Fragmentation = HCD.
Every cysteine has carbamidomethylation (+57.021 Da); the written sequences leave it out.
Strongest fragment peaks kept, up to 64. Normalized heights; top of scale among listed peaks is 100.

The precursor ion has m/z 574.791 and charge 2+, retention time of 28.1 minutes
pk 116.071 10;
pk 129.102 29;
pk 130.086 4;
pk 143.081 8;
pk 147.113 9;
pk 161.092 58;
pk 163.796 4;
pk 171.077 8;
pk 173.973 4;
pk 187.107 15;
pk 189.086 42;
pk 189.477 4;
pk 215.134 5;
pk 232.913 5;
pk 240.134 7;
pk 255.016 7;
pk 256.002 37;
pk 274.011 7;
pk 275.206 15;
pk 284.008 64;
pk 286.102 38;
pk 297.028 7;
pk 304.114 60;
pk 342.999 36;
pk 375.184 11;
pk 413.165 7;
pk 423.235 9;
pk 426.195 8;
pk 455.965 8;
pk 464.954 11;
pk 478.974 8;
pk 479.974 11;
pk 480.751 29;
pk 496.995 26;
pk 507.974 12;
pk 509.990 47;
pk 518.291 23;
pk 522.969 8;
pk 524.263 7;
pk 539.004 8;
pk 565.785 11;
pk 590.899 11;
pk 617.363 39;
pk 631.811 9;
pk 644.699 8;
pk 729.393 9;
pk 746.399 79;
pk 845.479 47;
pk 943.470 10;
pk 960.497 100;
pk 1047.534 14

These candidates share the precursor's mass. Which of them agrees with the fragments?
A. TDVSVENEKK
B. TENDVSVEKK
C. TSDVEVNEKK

Answer: C, TSDVEVNEKK.

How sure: 0.99
Annotation:
* 147.113 = y1
* 275.206 = y2
* 518.291 = y4
* 617.363 = y5
* 746.399 = y6
* 845.479 = y7
* 423.235 = y7^2
* 960.497 = y8
* 480.751 = y8^2
* 1047.534 = y9
* 524.263 = y9^2
* 189.086 = b2
* 304.114 = b3
* 129.102 = y1-18
* 130.086 = y1-17
* 943.470 = y8-17
* 171.077 = b2-18
* 286.102 = b3-18
* 161.092 = a2
* 565.785 = precursor-18^2